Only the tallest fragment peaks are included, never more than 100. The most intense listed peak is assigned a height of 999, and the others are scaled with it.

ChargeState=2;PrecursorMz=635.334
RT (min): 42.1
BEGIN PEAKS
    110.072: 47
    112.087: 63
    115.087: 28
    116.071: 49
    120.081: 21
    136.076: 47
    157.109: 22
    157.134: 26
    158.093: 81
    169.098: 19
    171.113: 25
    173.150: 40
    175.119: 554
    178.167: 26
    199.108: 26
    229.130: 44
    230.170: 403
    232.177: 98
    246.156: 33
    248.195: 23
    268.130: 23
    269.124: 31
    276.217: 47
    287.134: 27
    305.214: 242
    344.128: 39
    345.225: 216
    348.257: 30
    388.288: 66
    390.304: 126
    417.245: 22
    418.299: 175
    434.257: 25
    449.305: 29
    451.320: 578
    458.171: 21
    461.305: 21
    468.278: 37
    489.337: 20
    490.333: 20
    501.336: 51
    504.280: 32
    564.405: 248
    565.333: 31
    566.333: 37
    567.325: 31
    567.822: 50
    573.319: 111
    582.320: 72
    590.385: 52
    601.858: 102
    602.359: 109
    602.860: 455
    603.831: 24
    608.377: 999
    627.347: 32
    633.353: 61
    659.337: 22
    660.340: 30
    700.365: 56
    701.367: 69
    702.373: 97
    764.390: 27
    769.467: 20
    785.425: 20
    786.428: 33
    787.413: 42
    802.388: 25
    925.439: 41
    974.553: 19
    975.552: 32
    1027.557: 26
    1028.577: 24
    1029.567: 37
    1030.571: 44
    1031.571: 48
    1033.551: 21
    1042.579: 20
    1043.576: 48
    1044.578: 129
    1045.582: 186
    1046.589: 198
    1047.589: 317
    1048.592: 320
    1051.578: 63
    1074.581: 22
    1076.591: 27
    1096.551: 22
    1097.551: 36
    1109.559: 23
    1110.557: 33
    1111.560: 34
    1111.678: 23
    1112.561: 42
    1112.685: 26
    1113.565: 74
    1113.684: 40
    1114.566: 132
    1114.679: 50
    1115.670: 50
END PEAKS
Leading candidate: (+304.21)-YGGPMDVAR (very likely, 90%)
Mods: a TMTpro tag on the N-terminus
Molecular formula: C49[13C]7H89N13[15N]2O16S
Theoretical neutral mass: 1268.6508 Da
Bonds covered: 5 of 8
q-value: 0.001
Residues whose order the peaks leave open: P4-D6
Fragment assignments:
112.087 immonium R-NH3
136.076 immonium Y
157.109 y1-H2O
158.093 y1-NH3
175.119 y1
229.130 y2-NH3
246.156 y2
305.214 cleaved tag
345.225 y3
468.278 b1
582.320 b3
802.388 y8
925.439 b6

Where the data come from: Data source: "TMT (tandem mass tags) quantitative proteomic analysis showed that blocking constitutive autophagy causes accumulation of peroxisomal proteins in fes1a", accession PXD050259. Species: Arabidopsis thaliana. The sample: material: seedlings; medium: MS solid medium. Cleaved with trypsin. MS instrument: Q Exactive HF | fragmentation: HCD.